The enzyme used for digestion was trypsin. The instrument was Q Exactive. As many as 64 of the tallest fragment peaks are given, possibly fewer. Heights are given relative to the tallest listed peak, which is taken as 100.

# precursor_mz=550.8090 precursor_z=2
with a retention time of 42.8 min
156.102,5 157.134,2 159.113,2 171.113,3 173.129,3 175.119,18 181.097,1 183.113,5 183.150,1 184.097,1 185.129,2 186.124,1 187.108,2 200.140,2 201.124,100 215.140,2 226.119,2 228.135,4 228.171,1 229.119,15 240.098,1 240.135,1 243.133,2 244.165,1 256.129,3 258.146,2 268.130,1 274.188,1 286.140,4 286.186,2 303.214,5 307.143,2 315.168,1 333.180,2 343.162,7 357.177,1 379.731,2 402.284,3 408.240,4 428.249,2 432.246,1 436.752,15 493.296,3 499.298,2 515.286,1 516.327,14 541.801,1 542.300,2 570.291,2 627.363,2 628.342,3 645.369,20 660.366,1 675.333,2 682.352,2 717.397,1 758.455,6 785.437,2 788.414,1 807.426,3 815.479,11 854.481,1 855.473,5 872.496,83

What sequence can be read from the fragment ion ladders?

A neutral mass of 1099.603 Da follows from the precursor at m/z 550.8090 with charge 2+.

We read the y series from the C-terminus, starting from water plus a proton (19.018):
y1 175.119: +156.101 = R
y2 303.214: +128.095 = K
y3 402.284: +99.070 = V
y4 516.327: +114.043 = N
y5 645.369: +129.042 = E
y6 758.455: +113.086 = L/I
y7 815.479: +57.024 = G
y8 872.496: +57.017 = G
From the last y ion up to MH+: 228.11 = possibly D + L/I, or E + V (order not shown)

Start at 1.007 (a proton) and follow the b series from the N-terminus:
b2 229.119: +228.112 = possibly D + L/I, or E + V, or M + P (order not shown)
b3 286.140: +57.021 = G
b4 343.162: +57.022 = G

These steps get as far as <228.112>GGLENVKR, leaving the gaps open. L = Leu or Ile.

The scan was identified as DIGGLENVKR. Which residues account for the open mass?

Gap 228.112 -> DI (228.111)
Calculated mass 1099.599 Da; observed 1099.603 Da.

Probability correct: 99%
Peaks accounted for: 201.124 is a2; 872.496 is y8; 645.369 is y5; 175.119 is y1; 436.752 is y8++; 229.119 is b2; 516.327 is y4; 815.479 is y7; 343.162 is b4; 758.455 is y6; 855.473 is y8-NH3; 303.214 is y2; 228.135 is internal IGG; 286.140 is b3; 408.240 is y7++; 402.284 is y3; 628.342 is y5-NH3; 171.113 is internal IG; 493.296 is y9++; 379.731 is y6++; 243.133 is internal LE; 499.298 is y4-NH3; 542.300 is prec-NH3++; 286.186 is y2-NH3; 215.140 is internal LE-CO; 627.363 is y5-H2O; 258.146 is a3; 268.130 is b3-H2O; 854.481 is y8-H2O; 357.177 is internal LEN; 315.168 is a4; 228.171 is internal VK; 541.801 is prec-H2O++